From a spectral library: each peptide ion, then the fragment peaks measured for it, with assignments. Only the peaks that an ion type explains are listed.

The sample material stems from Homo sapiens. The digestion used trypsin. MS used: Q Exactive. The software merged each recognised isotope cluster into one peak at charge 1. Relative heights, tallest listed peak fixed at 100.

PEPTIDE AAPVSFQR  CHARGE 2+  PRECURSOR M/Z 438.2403
733.400 | 38.3 y6; 636.348 | 36.3 y5; 537.281 | 100.0 y4; 450.245 | 5.2 y3
358.198 | 4.9 y6-H2O^2; 286.151 | 4.5 y2-NH3; 240.135 | 5.8 b3; 175.119 | 63.7 y1
158.093 | 11.3 y1-NH3; 143.082 | 9.6 b2; 120.081 | 31.0 immonium F; 115.087 | 21.6 a2
112.087 | 8.2 immonium R-NH3; 101.071 | 10.1 immonium Q
P(correct): 0.98